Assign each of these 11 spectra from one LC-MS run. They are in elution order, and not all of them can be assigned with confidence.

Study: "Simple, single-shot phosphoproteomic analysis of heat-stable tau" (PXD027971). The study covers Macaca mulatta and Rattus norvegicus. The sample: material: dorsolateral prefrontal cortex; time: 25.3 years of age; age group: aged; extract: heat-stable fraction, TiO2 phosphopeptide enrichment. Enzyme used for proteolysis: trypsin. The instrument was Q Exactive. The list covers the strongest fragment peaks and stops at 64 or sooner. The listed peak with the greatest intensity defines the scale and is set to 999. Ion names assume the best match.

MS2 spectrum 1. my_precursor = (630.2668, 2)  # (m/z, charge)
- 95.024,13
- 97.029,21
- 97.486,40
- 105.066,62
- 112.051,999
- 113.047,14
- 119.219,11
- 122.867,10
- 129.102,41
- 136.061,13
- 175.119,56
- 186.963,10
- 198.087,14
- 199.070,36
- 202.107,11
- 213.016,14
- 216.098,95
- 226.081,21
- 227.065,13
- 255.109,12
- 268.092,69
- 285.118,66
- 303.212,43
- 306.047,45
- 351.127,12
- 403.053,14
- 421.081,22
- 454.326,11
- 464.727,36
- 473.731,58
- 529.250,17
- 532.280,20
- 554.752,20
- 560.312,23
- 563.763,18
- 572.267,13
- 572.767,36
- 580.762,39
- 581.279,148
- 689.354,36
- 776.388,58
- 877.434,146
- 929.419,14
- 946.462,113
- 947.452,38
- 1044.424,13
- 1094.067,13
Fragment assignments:
175.119,y1
303.212,y2
560.312,y4
689.354,y5
776.388,y6
877.434,y7
1044.424,y8
216.098,b2
946.462,y8-H3PO4
473.731,y8-H3PO4++
198.087,b2-H2O
199.070,b2-NH3
285.118,b3-H3PO4
581.279,precursor-H3PO4++
Sequence: SQS[+79.9663]TSEQEKR
Est. probability: 99%
PTMs: phosphorylation on S3
Formula: C45H79N16O24P
Calculated monoisotopic mass: 1258.5191 Da
Share of listed intensity explained: 34%
Order not shown by the fragments: S1-Q2, Q7-E8

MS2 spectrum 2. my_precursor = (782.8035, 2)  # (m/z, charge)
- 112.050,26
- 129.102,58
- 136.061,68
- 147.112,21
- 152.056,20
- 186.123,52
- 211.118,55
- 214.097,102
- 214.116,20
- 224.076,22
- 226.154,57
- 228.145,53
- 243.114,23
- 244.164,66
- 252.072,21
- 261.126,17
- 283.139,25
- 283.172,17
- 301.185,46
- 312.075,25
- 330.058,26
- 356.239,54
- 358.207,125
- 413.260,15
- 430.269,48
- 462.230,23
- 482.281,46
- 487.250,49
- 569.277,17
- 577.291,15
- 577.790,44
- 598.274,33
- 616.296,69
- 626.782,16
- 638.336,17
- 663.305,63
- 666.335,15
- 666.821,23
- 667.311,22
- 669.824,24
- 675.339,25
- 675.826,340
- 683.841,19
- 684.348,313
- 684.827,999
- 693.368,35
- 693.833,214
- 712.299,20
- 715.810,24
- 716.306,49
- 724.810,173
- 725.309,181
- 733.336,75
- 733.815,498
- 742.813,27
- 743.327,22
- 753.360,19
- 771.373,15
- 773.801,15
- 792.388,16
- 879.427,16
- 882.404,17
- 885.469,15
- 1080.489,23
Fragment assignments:
147.112,y1
244.164,y2
301.185,y3
358.207,y4
487.250,y5
616.296,y6
228.145,b2
356.239,b3
413.260,b4
129.102,y1-H2O
226.154,y2-H2O
211.118,b2-NH3
482.281,b5-H3PO4
733.815,precursor-H3PO4++
773.801,precursor-H2O++
Sequence: ARKGS[+79.9663]SS[+79.9663]DEEGGPK
Est. probability: 45%
Competing matches: ARKGS[+79.9663]S[+79.9663]SDEEGGPK (confidence 40%); ARKGSS[+79.9663]S[+79.9663]DEEGGPK (confidence 15%)
Too few site-determining ions to place the modification firmly.

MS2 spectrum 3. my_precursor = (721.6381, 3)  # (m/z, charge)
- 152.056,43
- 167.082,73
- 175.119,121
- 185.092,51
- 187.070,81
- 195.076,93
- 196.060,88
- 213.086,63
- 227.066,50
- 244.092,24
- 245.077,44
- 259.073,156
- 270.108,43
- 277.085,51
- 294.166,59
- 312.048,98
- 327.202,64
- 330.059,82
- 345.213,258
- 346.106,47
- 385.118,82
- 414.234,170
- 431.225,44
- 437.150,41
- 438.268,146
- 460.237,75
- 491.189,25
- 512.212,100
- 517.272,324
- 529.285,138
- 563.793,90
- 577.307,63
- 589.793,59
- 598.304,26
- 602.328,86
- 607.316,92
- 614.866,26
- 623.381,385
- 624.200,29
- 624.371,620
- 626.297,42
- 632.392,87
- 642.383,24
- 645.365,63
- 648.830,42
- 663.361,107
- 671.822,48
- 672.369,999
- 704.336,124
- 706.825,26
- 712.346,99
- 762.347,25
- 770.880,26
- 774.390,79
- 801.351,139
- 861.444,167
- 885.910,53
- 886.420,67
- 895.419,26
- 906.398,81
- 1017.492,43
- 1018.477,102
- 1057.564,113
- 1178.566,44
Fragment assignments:
175.119,y1
517.272,y5
645.365,y6
861.444,y8
431.225,y8++
1057.564,y10
529.285,y10++
706.825,y13++
277.085,b2
563.793,y11-H3PO4++
607.316,y12-H3PO4++
762.347,y14-H2O++
213.086,b2-CH4SO
259.073,b2-H2O
346.106,b3-H2O
Sequence: EM[+15.9949]SGSNETSS[+79.9663]PVSEKPSASR
Est. probability: 85%
PTMs: oxidation on M2 and phosphorylation on S10
Formula: C81H136N25O40PS
Calculated monoisotopic mass: 2161.8835 Da
Share of listed intensity explained: 22%
Order not shown by the fragments: E1-M2, S3-E7, T8-S10, P11-V12, S13-E14, P16-S19

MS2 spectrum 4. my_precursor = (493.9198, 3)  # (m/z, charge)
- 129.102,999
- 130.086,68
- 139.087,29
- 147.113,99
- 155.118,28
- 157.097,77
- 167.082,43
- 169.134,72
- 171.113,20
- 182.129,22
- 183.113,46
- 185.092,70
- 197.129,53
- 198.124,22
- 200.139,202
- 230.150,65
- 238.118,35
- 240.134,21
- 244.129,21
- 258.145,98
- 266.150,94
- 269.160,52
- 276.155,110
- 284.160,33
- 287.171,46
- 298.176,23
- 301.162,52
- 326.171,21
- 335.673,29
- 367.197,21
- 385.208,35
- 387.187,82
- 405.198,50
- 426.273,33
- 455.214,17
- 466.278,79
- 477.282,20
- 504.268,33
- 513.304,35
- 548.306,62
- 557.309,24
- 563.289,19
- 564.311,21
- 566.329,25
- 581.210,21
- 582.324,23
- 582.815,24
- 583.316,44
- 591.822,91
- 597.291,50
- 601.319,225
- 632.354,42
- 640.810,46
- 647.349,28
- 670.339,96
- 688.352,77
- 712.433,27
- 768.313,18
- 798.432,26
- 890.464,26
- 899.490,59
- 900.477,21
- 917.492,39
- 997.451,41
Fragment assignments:
147.113,y1
276.155,y2
405.198,y3
504.268,y4
601.319,y5
301.162,y5++
768.313,y6
997.451,y8
597.291,y10++
640.810,y11++
200.139,b2
287.171,b3
712.433,b7
129.102,y1-H2O
130.086,y1-NH3
258.145,y2-H2O
387.187,y3-H2O
670.339,y6-H3PO4
335.673,y6-H3PO4++
798.432,y7-H3PO4
899.490,y8-H3PO4
548.306,y10-H3PO4++
591.822,y11-H3PO4++
182.129,b2-H2O
183.113,b2-NH3
269.160,b3-H2O
367.197,b4-NH3
566.329,b6-H2O
284.160,b6-NH3++
157.097,int. SP-CO
167.082,int. SP-H2O
169.134,int. PV-CO
185.092,int. SP
197.129,int. PV
230.150,int. TK
298.176,int. PVT
326.171,int. PVE
385.208,int. SPVT
426.273,int. PVTK
455.214,int. PVEE
Sequence: AKSPVTKS[+79.9663]PVEEK
Est. probability: 99%
PTMs: phosphorylation on S8
Formula: C61H107N16O24P
Calculated monoisotopic mass: 1478.7382 Da
Share of listed intensity explained: 80%
Order not shown by the fragments: A1-K2, P4-V5, T6-K7

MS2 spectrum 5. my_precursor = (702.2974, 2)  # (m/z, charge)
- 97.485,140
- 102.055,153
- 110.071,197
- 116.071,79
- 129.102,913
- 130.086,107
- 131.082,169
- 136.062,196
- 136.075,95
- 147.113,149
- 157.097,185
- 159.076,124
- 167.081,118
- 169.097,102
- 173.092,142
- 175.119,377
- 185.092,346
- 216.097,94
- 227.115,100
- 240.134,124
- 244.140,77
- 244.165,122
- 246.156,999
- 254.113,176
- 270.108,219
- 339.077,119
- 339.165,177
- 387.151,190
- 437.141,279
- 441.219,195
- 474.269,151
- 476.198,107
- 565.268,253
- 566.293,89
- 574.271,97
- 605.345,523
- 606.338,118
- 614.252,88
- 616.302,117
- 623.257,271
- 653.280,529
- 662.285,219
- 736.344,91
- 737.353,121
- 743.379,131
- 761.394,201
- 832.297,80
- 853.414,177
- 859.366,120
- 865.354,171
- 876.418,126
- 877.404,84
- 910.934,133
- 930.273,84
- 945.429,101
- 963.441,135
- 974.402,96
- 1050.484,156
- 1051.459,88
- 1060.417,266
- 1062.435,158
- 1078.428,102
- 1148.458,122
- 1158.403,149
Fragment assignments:
175.119,y1
605.345,y5
859.366,y7
974.402,y8
1148.458,y10
623.257,y11++
159.076,b2
761.394,y7-H3PO4
876.418,y8-H3PO4
963.441,y9-H3PO4
1050.484,y10-H3PO4
574.271,y11-H3PO4++
614.252,b7-H2O
131.082,a2
387.151,int. PSSD
Sequence: SAPSSDSS[+79.9663]PSFVR
Est. probability: 75%
Competing matches: SAPSSDS[+79.9663]SPSFVR (confidence 25%)
Too few site-determining ions to place the modification firmly.

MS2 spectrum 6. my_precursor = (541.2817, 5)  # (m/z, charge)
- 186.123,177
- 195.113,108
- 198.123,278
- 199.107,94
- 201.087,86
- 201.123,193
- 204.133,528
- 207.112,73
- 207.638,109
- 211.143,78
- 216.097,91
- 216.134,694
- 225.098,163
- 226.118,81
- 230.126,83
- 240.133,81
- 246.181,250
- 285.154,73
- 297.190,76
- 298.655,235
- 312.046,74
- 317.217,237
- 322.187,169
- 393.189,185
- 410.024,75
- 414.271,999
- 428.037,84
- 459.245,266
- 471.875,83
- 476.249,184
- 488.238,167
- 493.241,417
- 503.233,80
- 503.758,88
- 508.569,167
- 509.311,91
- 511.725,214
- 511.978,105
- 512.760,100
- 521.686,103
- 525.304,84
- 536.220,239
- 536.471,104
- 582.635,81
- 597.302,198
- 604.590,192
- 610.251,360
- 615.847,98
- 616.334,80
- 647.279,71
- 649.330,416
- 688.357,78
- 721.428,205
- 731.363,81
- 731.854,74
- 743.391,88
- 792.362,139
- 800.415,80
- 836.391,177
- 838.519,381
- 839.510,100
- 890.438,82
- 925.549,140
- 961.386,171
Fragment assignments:
204.133,y2
317.217,y3
414.271,y4
207.638,y4++
838.519,y8
925.549,y9
615.847,y12++
216.134,b2
800.415,b7
512.760,b9++
186.123,y2-H2O
525.304,y5-NH3
198.123,b2-H2O
199.107,b2-NH3
285.154,b3-H2O
207.112,b4-H2O++
503.758,b9-H2O++
521.686,precursor-H3PO4^5
297.190,int. PAK
393.189,int. HSPA
Sequence: SKSQQQLHSPALS[+79.9663]PAHSPAKQPLGK
Est. probability: 55%
Competing matches: SKSQQQLHS[+79.9663]PALSPAHSPAKQPLGK (confidence 25%); SKS[+79.9663]QQQLHSPALSPAHSPAKQPLGK (confidence 5%)
Too few site-determining ions to place the modification firmly.

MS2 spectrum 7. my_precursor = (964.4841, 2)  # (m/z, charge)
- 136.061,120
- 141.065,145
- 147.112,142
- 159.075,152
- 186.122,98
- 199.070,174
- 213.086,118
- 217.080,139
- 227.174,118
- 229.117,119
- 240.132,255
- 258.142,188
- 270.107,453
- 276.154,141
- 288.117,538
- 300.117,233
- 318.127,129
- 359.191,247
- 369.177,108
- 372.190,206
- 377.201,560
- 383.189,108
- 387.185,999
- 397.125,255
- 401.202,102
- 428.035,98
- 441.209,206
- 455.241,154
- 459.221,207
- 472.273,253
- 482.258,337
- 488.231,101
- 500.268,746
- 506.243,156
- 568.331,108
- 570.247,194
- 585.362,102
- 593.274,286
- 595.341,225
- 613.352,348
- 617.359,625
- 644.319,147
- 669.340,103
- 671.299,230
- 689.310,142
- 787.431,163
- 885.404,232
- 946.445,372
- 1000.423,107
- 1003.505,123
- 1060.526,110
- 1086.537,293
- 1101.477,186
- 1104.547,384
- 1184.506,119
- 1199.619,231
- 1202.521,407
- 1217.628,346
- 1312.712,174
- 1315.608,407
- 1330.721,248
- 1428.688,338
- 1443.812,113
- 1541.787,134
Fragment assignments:
147.112,y1
617.359,y6
885.404,y8
1000.423,y9
1101.477,y10
1202.521,y11
1315.608,y12
1428.688,y13
159.075,b2
288.117,b3
387.185,b4
500.268,b5
613.352,b6
787.431,y8-H3PO4
1003.505,y10-H3PO4
1104.547,y11-H3PO4
1184.506,y11-H2O
1217.628,y12-H3PO4
1330.721,y13-H3PO4
141.065,b2-H2O
270.107,b3-H2O
369.177,b4-H2O
482.258,b5-H2O
595.341,b6-H2O
359.191,a4
472.273,a5
199.070,int. TD-H2O
217.080,int. TD
227.174,int. II
229.117,int. EV
300.117,int. TTD-H2O
318.127,int. TTD
Sequence: GTEVIIITTDTS[+79.9663]PSGTKK
Est. probability: 90%
Competing matches: GTEVIIITTDT[+79.9663]SPSGTKK (confidence 10%)
Too few site-determining ions to place the modification firmly.
PTMs: phosphorylation on S12
Formula: C79H139N20O33P
Calculated monoisotopic mass: 1926.9551 Da
Share of listed intensity explained: 62%
Order not shown by the fragments: G1-T2, T11-S12, P13-K17

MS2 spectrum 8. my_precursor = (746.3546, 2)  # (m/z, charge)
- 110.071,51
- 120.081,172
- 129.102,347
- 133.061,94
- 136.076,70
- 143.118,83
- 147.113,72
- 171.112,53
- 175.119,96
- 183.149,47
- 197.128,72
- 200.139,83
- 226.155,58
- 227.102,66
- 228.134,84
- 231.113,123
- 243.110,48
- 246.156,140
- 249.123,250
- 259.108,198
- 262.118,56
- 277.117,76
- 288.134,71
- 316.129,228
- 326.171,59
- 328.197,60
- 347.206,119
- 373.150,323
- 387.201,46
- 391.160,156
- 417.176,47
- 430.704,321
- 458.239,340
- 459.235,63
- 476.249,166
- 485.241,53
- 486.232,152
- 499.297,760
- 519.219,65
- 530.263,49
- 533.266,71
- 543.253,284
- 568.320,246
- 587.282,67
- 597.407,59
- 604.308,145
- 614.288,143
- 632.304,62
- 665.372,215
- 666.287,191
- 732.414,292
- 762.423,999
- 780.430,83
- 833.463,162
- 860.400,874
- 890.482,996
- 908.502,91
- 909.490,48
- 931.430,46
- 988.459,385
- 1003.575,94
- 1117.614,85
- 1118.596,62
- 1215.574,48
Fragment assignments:
175.119,y1
246.156,y2
499.297,y5
860.400,y8
430.704,y8++
931.430,y9
988.459,y10
1215.574,y13
277.117,b2
391.160,b4
632.304,b7
328.197,y3-NH3
568.320,y6-H3PO4
665.372,y7-H3PO4
762.423,y8-H3PO4
833.463,y9-H3PO4
890.482,y10-H3PO4
1117.614,y13-H3PO4
259.108,b2-H2O
316.129,b3-H2O
373.150,b4-H2O
486.232,b5-H2O
543.253,b6-H2O
614.288,b7-H2O
249.123,a2
604.308,a7
143.118,int. GI-CO
171.112,int. GI
228.134,int. GGI
262.118,int. FGG
120.081,Imm-F
Sequence: EFGGIGAPPS[+79.9663]PGVAR
Est. probability: 99%
PTMs: phosphorylation on S10
Formula: C63H99N18O22P
Calculated monoisotopic mass: 1490.6919 Da
Share of listed intensity explained: 71%
Order not shown by the fragments: E1-F2, P8-S10, P11-V13

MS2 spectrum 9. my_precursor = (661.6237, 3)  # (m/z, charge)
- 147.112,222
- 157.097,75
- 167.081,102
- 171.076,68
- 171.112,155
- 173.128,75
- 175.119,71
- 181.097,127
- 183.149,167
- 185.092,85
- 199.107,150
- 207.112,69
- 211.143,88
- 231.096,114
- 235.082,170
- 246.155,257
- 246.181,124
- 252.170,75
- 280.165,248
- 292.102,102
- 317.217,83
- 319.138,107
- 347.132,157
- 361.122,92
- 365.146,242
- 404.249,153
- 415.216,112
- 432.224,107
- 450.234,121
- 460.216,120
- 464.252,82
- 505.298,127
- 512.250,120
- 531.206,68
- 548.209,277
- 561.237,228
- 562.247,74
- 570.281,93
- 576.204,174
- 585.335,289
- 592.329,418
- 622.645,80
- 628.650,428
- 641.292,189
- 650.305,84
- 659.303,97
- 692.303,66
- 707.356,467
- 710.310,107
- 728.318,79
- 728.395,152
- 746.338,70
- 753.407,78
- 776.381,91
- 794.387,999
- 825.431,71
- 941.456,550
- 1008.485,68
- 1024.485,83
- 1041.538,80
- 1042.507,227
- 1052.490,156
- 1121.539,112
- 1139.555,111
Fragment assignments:
147.112,y1
246.181,y2
317.217,y3
404.249,y4
505.298,y5
592.329,y6
707.356,y7
794.387,y8
941.456,y9
1042.507,y10
1139.555,y11
570.281,y11++
776.381,y8-H2O
1024.485,y10-H2O
1121.539,y11-H2O
576.204,b5-H2O
659.303,b6-H3PO4
746.338,b7-H3PO4
157.097,int. SP-CO
167.081,int. SP-H2O
171.112,int. AV
181.097,int. PT-H2O
183.149,int. PL-CO
185.092,int. SP
199.107,int. PT
211.143,int. PL
Sequence: ESS[+79.9663]PLYSPTFSDSTSAVK
Est. probability: 75%
Competing matches: ES[+79.9663]SPLYSPTFSDSTSAVK (confidence 20%)
Too few site-determining ions to place the modification firmly.

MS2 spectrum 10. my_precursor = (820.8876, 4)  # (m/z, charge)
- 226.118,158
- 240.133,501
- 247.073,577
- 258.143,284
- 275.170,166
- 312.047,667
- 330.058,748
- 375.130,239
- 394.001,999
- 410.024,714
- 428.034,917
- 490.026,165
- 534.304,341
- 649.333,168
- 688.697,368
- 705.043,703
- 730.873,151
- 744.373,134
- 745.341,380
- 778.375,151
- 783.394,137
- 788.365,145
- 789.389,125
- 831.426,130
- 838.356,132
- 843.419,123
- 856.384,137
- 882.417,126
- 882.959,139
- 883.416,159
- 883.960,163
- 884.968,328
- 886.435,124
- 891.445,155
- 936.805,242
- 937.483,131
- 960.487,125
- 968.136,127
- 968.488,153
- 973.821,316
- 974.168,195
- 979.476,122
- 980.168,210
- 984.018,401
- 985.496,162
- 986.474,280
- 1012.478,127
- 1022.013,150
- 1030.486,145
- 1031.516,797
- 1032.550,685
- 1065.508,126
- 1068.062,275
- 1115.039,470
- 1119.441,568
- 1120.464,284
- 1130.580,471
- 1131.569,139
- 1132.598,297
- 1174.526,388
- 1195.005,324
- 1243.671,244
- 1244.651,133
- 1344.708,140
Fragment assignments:
275.170,y2
534.304,y4
649.333,y5
778.375,y6
891.445,y7
247.073,b2
375.130,b3
1119.441,b10
258.143,y2-NH3
960.487,y8-H3PO4
1031.516,y9-H3PO4
1130.580,y10-H3PO4
1243.671,y11-H3PO4
1344.708,y12-H3PO4
843.419,y15-H3PO4++
883.416,y15-H2O++
984.018,y18-H3PO4++
1032.550,y19-H3PO4++
1068.062,y20-H3PO4++
Sequence: DMQGTEEEKAPPALFGHTLVAS[+79.9663]LEDMKQK
Est. probability: 99%
PTMs: phosphorylation on S22
Formula: C138H223N36O50PS2
Calculated monoisotopic mass: 3279.5193 Da
Share of listed intensity explained: 32%
Order not shown by the fragments: D1-M2, G4-A10, P11-S22, M26-K27, Q28-K29

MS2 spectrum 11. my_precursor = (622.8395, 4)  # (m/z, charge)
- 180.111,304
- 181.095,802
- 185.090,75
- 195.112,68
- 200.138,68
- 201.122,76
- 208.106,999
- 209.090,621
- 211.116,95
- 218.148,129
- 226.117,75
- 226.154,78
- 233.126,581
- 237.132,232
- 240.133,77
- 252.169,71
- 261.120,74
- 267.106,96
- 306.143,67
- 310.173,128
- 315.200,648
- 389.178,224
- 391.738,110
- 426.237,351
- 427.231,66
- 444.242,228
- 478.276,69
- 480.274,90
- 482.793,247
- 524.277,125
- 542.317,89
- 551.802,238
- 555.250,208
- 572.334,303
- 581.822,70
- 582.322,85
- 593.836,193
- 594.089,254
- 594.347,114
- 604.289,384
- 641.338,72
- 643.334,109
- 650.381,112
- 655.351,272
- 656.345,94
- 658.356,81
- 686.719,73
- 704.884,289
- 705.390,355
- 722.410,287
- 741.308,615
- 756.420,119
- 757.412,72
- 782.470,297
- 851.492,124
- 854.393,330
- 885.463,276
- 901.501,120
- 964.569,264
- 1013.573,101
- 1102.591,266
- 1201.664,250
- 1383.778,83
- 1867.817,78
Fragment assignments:
218.148,y2
315.200,y3
444.242,y4
572.334,y5
782.470,y7
391.738,y7++
226.117,b2
200.138,y2-H2O
201.122,y2-NH3
851.492,y8-H2O
964.569,y9-H2O
482.793,y9-H2O++
208.106,b2-H2O
209.090,b2-NH3
306.143,b3-NH3
581.822,b10-H3PO4++
655.351,b11-H3PO4++
704.884,b12-H3PO4++
389.178,int. PYQ
582.322,b10-H3PO4++ M+1
705.390,b12-H3PO4++ M+1
Sequence: QPPYQLRPS[+79.9663]LFVLSPIKEPAK
Est. probability: 75%
Competing matches: QPPYQLRPSLFVLS[+79.9663]PIKEPAK (confidence 10%)
Too few site-determining ions to place the modification firmly.